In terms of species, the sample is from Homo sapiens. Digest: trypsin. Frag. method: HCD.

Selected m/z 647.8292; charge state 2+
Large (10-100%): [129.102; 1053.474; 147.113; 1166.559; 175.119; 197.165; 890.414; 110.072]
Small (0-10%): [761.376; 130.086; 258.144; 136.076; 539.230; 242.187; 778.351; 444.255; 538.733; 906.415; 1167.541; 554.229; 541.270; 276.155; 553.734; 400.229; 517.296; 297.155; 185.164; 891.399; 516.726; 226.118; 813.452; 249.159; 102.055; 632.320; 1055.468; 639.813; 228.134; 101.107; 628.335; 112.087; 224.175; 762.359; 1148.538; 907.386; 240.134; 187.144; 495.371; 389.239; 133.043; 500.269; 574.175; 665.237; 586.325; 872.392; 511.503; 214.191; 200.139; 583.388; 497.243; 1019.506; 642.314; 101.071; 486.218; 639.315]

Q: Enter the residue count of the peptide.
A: Residue count: 10.

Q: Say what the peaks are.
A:
147.113: y1+
276.155: y2+
389.239: y3+
517.296: y4+
632.320: y5+
761.376: y6+
890.414: y7+
1053.474: y8+
1166.559: y9+
242.187: b2+
778.351: b6+
906.415: b7+
1019.506: b8+
1148.538: b9+
129.102: y1-H2O+
130.086: y1-NH3+
258.144: y2-H2O+
500.269: y4-NH3+
872.392: y7-H2O+
224.175: b2-H2O+
101.107: a1+
214.191: a2+
639.315: precursor-NH3++
486.218: int. EDQL
101.071: imm Q
102.055: imm E
136.076: imm Y

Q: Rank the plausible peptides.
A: KIYEEDQLEK (prob. 99%)